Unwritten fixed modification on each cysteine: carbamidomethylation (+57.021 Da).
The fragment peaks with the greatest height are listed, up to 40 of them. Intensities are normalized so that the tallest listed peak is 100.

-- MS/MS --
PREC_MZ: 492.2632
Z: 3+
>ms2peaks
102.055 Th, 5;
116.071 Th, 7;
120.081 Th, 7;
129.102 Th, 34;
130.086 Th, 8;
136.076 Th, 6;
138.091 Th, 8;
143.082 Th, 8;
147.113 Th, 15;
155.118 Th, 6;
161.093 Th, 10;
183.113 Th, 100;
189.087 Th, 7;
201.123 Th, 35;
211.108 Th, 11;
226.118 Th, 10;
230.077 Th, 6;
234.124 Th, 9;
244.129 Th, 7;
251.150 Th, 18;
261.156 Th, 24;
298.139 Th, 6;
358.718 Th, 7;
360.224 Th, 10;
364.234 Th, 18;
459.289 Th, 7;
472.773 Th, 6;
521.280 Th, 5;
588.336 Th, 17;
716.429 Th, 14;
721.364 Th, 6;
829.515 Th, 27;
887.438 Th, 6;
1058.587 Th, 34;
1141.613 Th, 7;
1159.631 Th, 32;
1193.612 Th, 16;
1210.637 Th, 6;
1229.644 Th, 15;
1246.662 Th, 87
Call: EVSTNDLKEVVNK - 99%
Mods: none | Elemental formula: C62H107N17O24 | Share of listed intensity explained: 66% | Cleavages seen: 11 of 12 | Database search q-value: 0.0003 | Protein: Small ribosomal subunit protein eS1 (v1g242621, A7S3J7) | Organism: Nematostella vectensis | Neutral mass: 1473.768 Da
Fragment assignments: 147.11 (y1) | 261.16 (y2) | 360.22 (y3) | 459.29 (y4) | 588.34 (y5) | 716.43 (y6) | 358.72 (y6++) | 829.52 (y7) | 472.77 (y8++) | 1058.59 (y9) | 1159.63 (y10) | 1246.66 (y11) | 887.44 (b8) | 129.10 (y1-H2O) | 130.09 (y1-NH3) | 244.13 (y2-NH3) | 521.28 (y9-NH3++) | 1141.61 (y10-H2O) | 1229.64 (y11-NH3) | 211.11 (b2-H2O) | 298.14 (b3-H2O) | 102.06 (a1) | 201.12 (a2) | 161.09 (int ST-CO) | 189.09 (int ST) | 230.08 (int ND)

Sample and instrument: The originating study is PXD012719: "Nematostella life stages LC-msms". Organism of origin: Nematostella vectensis. The study compares proteomes, especially toxin abundances, across life stages of the sea anemone Nematostella vectensis. Unfertilized eggs (4 replicates) were re-run separately from other stages to avoid carry-over of abundant adult toxins, and one adult female sample was re-run for comparability with the earlier dataset. The proteins underwent trypsin digestion. Instrument: Q Exactive. Charge deconvolution was applied to those fragments whose charge was readable.